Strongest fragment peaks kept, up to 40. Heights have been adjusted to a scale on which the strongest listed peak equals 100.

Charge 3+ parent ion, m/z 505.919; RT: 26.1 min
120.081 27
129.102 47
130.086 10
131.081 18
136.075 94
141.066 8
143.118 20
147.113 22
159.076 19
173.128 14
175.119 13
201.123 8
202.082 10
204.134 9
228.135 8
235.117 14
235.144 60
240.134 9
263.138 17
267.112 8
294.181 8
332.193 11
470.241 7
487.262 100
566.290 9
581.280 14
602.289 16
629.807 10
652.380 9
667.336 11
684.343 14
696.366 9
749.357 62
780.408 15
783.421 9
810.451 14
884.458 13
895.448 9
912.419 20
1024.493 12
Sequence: GTVPHEVETSFGGAK [0.99]
Chemical formula: C66H102N18O23
Calculated mass: 1514.7365 Da
Bonds covered: 10 of 14
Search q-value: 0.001
Precursor neutral mass: 1514.735 Da
Fragment matches: 129.102 = y1-H2O, 120.081 = imm. F, 147.113 = y1, 159.076 = b2, 131.081 = a2, 581.280 = y11++, 1024.493 = y10, 332.193 = y4, 667.336 = y7, 629.807 = y12++, 130.086 = y1-NH3, 240.134 = y5++, 566.290 = y6, 895.448 = y9, 201.123 = y2-NH3, 141.066 = b2-H2O

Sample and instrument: Protease for the digest: trypsin. Acquisition: HCD on Q Exactive HF.